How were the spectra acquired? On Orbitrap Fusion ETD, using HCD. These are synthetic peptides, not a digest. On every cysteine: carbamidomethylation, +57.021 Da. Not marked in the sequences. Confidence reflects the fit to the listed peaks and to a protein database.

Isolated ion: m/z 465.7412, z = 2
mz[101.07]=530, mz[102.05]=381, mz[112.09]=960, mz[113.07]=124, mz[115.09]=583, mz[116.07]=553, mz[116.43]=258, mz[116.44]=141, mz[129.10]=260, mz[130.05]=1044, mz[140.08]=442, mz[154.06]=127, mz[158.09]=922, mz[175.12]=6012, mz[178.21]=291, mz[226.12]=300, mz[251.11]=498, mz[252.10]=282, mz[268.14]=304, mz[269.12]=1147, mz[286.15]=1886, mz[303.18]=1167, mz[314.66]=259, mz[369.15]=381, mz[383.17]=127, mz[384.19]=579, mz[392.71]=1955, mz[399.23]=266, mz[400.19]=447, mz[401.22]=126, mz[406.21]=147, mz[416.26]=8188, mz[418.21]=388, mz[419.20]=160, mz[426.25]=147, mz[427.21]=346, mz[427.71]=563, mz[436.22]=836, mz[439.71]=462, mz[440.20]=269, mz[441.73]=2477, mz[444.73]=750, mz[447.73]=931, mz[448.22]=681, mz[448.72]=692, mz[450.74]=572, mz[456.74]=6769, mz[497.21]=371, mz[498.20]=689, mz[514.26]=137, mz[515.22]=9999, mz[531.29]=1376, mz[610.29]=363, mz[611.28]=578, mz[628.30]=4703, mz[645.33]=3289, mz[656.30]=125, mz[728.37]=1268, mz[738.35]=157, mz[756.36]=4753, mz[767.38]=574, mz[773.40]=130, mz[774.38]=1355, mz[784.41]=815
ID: (+42.01)-SRNDLQR, probability 90%
Modified residues: acetylation on the N-terminus; Elemental formula: C36H63N15O14; Mass error: -0.0 ppm; Intensity explained: 79%; Bond coverage: 6 of 6; Residues the ladder does not order: none
Interpreted peaks:
* 101.07 = Imm-Q
* 102.05 = a1
* 112.09 = Imm-R-NH3
* 130.05 = b1
* 158.09 = y1-NH3
* 175.12 = y1
* 268.14 = b2-H2O
* 269.12 = b2-NH3
* 286.15 = b2
* 303.18 = y2
* 314.66 = b5++
* 383.17 = b3-NH3
* 392.71 = y6-NH3++
* 399.23 = y3-NH3
* 400.19 = b3
* 401.22 = y6++
* 416.26 = y3
* 456.74 = p-H2O++
* 497.21 = b4-H2O
* 498.20 = b4-NH3
* 514.26 = y4-NH3
* 515.22 = b4
* 531.29 = y4
* 610.29 = b5-H2O
* 611.28 = b5-NH3
* 628.30 = b5
* 645.33 = y5
* 728.37 = a6
* 738.35 = b6-H2O
* 756.36 = b6
* 784.41 = y6-NH3